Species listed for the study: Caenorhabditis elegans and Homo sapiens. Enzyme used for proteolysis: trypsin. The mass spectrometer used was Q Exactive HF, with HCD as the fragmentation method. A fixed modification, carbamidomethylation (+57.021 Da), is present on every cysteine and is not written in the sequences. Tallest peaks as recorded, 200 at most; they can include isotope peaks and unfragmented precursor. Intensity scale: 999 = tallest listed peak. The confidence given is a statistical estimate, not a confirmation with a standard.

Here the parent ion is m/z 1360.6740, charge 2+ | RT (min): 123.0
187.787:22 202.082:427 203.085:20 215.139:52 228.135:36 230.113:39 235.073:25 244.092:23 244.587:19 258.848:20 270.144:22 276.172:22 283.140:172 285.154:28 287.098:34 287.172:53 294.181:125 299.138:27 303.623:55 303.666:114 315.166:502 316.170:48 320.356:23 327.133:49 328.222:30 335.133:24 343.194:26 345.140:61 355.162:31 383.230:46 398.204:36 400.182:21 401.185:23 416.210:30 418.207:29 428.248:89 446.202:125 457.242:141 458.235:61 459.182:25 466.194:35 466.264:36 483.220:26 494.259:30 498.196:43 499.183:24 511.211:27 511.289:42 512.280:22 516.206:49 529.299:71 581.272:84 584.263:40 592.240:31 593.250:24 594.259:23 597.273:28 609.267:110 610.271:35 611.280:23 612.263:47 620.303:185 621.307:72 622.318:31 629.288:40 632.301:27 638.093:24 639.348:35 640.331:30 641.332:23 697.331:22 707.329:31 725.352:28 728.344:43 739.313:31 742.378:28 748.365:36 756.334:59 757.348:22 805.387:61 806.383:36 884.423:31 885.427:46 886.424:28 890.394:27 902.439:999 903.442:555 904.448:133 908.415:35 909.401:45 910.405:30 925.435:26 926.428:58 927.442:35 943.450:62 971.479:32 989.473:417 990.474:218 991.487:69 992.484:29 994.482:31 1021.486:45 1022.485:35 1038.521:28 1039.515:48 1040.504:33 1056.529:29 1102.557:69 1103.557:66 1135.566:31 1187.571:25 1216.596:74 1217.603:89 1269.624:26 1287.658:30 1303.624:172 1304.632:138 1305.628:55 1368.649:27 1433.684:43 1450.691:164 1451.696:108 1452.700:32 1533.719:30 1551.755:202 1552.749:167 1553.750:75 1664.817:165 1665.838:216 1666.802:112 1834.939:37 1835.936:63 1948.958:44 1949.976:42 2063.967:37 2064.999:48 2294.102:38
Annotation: 202.082 -> b2, 203.085 -> b2 iso1, 215.139 -> internal-LT, 228.135 -> internal-NL, 230.113 -> internal-TQ, 244.092 -> internal-QD, 276.172 -> y2-H2O, 283.140 -> internal-PGQ, 285.154 -> internal-NGI, 287.098 -> internal-DNG, 287.172 -> a3, 294.181 -> y2, 299.138 -> internal-YY-CO, 315.166 -> b3, 316.170 -> b3 iso1, 327.133 -> internal-YY, 328.222 -> internal-LLT, 343.194 -> internal-LTQ, 345.140 -> internal-TQD, 400.182 -> internal-DNGI, 428.248 -> b4, 446.202 -> internal-PGQY, 457.242 -> y3, 459.182 -> internal-TQDN, 511.289 -> b5-H2O, 512.280 -> b5-NH3, 529.299 -> b5, 609.267 -> internal-PGQYY, 610.271 -> internal-PGQYY iso1, 620.303 -> y4, 621.307 -> y4 iso1, 639.348 -> b6-H2O, 640.331 -> b6-NH3, 641.332 -> b6-NH3 iso1, 748.365 -> y5, 756.334 -> internal-PGQYYF, 805.387 -> y6, 885.427 -> y7-NH3, 886.424 -> y7-NH3 iso1, 902.439 -> y7, 903.442 -> y7 iso1, 904.448 -> y7 iso2, 925.435 -> b9-H2O, 926.428 -> b9-NH3, 943.450 -> b9, 971.479 -> y8-H2O, 989.473 -> y8, 990.474 -> y8 iso1, 1038.521 -> b10-H2O, 1039.515 -> b10-NH3, 1056.529 -> b10, 1102.557 -> y9, 1103.557 -> y9 iso1, 1216.596 -> y10, 1217.603 -> y10 iso1, 1303.624 -> y11, 1304.632 -> y11 iso1, 1305.628 -> y11 iso2, 1433.684 -> y12-NH3, 1450.691 -> y12, 1451.696 -> y12 iso1, 1452.700 -> y12 iso2, 1533.719 -> y13-H2O, 1551.755 -> y13, 1552.749 -> y13 iso1, 1553.750 -> y13 iso2, 1664.817 -> y14, 1834.939 -> y16, 1835.936 -> y16 iso1, 1948.958 -> y17, 1949.976 -> y17 iso1, 2063.967 -> y18
Candidate sequences:
  SNLLTQDNGILTFSNLSPGQYYFK, probability 0.99
Modifications: none
Elemental formula: C124H186N30O39
Calculated mass: 2719.3493 Da
Bonds covered: 21 of 23
Precursor neutral mass: 2719.333 Da